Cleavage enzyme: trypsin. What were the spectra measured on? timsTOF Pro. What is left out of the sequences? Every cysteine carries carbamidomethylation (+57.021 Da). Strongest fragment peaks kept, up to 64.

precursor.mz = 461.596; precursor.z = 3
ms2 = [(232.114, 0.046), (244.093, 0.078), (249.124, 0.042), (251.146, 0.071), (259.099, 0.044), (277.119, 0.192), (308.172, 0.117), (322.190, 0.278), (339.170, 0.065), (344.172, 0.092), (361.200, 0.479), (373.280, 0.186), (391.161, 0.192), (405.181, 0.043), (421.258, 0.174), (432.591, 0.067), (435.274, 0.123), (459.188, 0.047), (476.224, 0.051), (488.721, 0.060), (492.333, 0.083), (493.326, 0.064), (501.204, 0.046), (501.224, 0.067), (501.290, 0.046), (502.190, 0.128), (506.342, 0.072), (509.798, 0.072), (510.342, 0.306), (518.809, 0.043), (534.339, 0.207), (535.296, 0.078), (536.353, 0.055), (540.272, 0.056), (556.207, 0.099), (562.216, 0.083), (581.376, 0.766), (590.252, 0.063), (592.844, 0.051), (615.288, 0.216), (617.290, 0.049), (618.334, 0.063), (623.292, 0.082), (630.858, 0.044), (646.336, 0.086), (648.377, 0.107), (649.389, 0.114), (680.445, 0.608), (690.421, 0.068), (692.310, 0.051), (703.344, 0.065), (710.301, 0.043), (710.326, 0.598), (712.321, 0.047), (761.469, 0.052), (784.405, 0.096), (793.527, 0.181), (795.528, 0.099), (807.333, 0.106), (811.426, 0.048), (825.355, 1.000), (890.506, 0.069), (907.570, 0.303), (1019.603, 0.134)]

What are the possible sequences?
AQFENLVAHLIK
Confidence: very high, 99%

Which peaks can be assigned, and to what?
373.280 (y3) | 510.342 (y4) | 581.376 (y5) | 680.445 (y6) | 793.527 (y7) | 907.570 (y8) | 518.809 (y9^2) | 590.252 (b5) | 703.344 (b6) | 459.188 (b4-17) | 784.405 (b7-18) | 308.172 (internal VAH) | 391.161 (internal FEN) | 421.258 (internal LVAH) | 435.274 (internal AHLI)

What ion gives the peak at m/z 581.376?
The ion observed at m/z 581.376 is y5. It represents the last 5 residues (AHLIK), charge 1+.

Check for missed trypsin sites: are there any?
Count: 0.

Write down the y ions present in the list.
y3, y4, y5, y6, y7, y8 and y9.

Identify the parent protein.
Uncharacterized protein (EDS130_LOCUS23214, A0A814TK12, Adineta ricciae), residues 377 to 388; number of other genes with the same peptide: 4.